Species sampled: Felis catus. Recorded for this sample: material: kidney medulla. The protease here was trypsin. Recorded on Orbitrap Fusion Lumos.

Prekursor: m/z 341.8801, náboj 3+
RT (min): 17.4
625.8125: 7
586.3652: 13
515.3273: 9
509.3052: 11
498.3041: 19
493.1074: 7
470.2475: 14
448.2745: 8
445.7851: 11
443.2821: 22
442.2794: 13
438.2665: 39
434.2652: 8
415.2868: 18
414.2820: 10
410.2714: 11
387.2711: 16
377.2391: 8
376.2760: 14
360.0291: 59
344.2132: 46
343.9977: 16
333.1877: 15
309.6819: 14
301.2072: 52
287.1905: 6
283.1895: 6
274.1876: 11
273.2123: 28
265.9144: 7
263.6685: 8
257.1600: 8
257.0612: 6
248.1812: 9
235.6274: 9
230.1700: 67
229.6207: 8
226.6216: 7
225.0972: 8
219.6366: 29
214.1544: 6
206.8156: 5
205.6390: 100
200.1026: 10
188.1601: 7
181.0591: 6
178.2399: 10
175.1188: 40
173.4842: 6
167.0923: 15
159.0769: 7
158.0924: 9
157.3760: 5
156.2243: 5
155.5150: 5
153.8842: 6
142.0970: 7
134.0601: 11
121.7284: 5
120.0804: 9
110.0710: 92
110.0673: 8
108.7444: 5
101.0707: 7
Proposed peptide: [TMT6plex]-AHAQLVR
Match probability: 0.99
Modified residues: a TMT 6/10/11-plex tag on the N-terminus
Calculated monoisotopic mass: 1022.6188 Da
Precursor mass error: -0.3 ppm
Share of listed intensity explained: 43%
Backbone bonds with an ion: 6 of 6
Observed mass: 1022.618 Da
Identified fragments: 110.0710 -> imm(H); 230.1700 -> whole tag; 301.2072 -> b(1); 175.1188 -> y(1); 438.2665 -> b(2); 219.6366 -> b(2)^2; 273.2123 -> a(1); 498.3041 -> y(4)-NH3; 387.2711 -> y(3); 586.3652 -> y(5); 410.2714 -> a(2); 274.1876 -> y(2); 509.3052 -> b(3); 515.3273 -> y(4); 158.0924 -> y(1)-NH3; 257.1600 -> y(2)-NH3; 101.0707 -> imm(Q)